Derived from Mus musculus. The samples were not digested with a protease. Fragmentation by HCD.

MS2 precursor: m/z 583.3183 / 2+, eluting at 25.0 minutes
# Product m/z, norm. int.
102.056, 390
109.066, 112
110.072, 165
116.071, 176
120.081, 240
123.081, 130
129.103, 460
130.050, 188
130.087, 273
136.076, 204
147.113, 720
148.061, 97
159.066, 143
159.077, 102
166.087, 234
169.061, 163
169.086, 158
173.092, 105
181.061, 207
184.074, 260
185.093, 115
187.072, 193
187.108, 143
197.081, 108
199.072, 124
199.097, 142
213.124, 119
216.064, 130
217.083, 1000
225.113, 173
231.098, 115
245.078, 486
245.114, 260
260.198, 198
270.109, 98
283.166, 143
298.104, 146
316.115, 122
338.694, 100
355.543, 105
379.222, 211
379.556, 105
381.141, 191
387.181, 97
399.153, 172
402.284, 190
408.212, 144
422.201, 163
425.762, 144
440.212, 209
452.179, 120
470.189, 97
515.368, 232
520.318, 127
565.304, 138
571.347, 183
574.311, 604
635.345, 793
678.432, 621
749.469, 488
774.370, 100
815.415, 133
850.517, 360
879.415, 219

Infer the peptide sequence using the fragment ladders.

Converting the precursor at m/z 583.3183 (2+) to neutral mass gives 1164.622 Da.

y-ion series, C-terminus onward, starting at 19.018 (water plus a proton):
y1 147.113: +128.095 = K
y3 402.284: +255.171 = a gap that fits R + V (order open)
y4 515.368: +113.084 = L/I
y5 678.432: +163.064 = Y
y6 749.469: +71.037 = A
y7 850.517: +101.048 = T
Interval from the last y ion to the full peptide (MH+): 315.11 = a gap that fits E + W (order open)

For the b series, read from the N-terminus and start from a proton (1.007):
b? 187.072: +186.065 = a gap that fits W, or A + D, or E + G (order open)
b? 316.115: +129.043 = E

Reading, N- to C-terminus: {186.065}ETAYL{255.171}K (unresolved stretches are given as masses). L stands for leucine or isoleucine, which have the same mass.

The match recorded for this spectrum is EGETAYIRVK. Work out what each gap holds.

Gap 186.065 -> EG (186.064)
Gap 255.171 -> RV (255.170)
Whole peptide: calculated 1164.614 Da, measured 1164.622.

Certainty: 0.99
Peak annotations:
147.113,y1
402.284,y3
515.368,y4
678.432,y5
749.469,y6
850.517,y7
425.762,y7 2+
187.072,b2
316.115,b3
129.103,y1-H2O
130.087,y1-NH3
169.061,b2-H2O
298.104,b3-H2O
399.153,b4-H2O
470.189,b5-H2O
102.056,a1
159.077,a2
574.311,precursor-H2O 2+
136.076,immonium Y